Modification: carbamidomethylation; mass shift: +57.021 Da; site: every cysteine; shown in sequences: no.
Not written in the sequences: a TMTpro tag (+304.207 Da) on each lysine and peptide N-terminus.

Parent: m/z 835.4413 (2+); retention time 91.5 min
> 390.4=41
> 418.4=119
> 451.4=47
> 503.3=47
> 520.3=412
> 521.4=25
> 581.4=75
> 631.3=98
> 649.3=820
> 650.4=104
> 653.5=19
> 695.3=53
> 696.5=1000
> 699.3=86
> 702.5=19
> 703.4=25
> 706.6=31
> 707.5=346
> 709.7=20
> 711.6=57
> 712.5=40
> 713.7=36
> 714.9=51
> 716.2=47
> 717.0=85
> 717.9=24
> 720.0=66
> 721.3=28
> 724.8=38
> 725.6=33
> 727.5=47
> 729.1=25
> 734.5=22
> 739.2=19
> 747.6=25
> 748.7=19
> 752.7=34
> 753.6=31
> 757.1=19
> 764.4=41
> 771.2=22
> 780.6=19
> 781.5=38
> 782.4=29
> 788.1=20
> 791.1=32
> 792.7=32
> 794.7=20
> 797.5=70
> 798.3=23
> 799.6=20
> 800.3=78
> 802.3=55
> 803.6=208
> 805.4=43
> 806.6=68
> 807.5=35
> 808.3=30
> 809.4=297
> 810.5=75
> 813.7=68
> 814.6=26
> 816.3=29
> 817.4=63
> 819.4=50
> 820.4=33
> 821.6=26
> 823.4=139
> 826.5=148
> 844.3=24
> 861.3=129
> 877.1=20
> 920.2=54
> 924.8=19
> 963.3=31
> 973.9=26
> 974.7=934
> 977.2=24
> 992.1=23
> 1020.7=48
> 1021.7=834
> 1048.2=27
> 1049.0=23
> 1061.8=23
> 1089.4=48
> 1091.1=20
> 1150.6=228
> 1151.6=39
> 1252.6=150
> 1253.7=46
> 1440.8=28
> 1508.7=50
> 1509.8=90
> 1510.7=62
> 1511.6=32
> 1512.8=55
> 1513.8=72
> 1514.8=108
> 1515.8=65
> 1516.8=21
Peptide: LYDLPDEPFTR [very strong]
Theoretical neutral mass: 1668.8684 Da; Error: -0.2 ppm; Intensity explained: 61%; Backbone bonds with an ion: 7 of 10; Protein: Ankyrin repeat domain-containing protein 27 (ANKRD27, Q96NW4); Position in protein: 927-937
Assigned peaks: b3 (696.5), y8 (974.7), b6 (1021.7), y5 (649.3), y4 (520.3), b4 (809.4), b7 (1150.6), y10 (1252.6), precursor-H2O²⁺ (826.5), y7 (861.3), b1 (418.4), y5+i (650.4), y5-H2O (631.3), b4+i (810.5), b2 (581.4), y4-NH3 (503.3), y10+i (1253.7), y6 (764.4), a1 (390.4), b7+i (1151.6), a4 (781.5), y4+i (521.4)

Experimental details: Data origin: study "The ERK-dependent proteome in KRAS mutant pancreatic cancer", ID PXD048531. Species of origin: Homo sapiens. The study maps ERK-dependent protein and phosphosite changes in KRAS mutant pancreatic cancer cell lines treated with the selective ERK1/2 inhibitor SCH772984 or DMSO for 1 and 24 h. Each cell line forms one TMTpro 16-plex set (quadruplicates per condition and time), fractionated by high-pH reversed phase and analysed for global proteome and Fe-NTA/TiO2-enriched phosphoproteome. Sample conditions: material: cultured cells; health: pancreatic ductal adenocarcinoma (KRAS mutant); extract: total peptides (global proteome); multiplexed conditions: SCH772984 1 uM vs vehicle (DMSO), 1 h and 24 h; fraction: 16. Protein digestion was performed with trypsin. The instrument was Orbitrap Fusion Lumos, and the fragmentation method was CID. Expect fragment mass errors of up to 0.5 m/z.